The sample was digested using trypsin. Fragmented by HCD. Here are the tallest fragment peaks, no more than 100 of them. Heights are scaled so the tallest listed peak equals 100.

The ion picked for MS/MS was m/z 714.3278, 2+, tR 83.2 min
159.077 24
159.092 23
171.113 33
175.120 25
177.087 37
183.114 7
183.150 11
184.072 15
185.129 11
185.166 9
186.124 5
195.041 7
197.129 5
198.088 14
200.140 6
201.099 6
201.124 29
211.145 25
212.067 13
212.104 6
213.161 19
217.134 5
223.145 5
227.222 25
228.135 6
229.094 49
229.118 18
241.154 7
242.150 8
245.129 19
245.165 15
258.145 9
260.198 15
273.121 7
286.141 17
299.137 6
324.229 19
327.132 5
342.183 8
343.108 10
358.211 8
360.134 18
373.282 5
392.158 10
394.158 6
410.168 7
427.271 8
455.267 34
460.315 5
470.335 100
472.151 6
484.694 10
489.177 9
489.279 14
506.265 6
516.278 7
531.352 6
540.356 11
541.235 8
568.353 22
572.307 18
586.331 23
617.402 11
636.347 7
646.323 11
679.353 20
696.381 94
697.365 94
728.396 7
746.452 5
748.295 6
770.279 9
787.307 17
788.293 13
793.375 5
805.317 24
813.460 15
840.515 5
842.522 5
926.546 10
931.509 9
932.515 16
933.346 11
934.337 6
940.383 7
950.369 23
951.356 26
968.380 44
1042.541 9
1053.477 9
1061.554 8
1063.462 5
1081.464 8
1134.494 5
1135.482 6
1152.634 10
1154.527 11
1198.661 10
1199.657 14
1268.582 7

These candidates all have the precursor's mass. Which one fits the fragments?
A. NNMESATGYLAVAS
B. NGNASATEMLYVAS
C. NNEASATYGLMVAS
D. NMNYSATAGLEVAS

Candidate A: NNMESATGYLAVAS. Matched b and y ions: 8 for A, 1 for B, 2 for C and 2 for D.

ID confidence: 0.99
Peak labels: [(177.087, "y2"), (229.094, "b2"), (360.134, "b3"), (489.177, "b4"), (748.295, "b7"), (805.317, "b8"), (968.380, "b9"), (1081.464, "b10"), (159.077, "y2-H2O"), (258.145, "y3-H2O"), (212.067, "b2-NH3"), (343.108, "b3-NH3"), (472.151, "b4-NH3"), (787.307, "b8-H2O"), (788.293, "b8-NH3"), (950.369, "b9-H2O"), (951.356, "b9-NH3"), (1063.462, "b10-H2O"), (1134.494, "b11-H2O"), (1135.482, "b11-NH3"), (201.099, "a2"), (940.383, "a9"), (242.150, "int AVA")]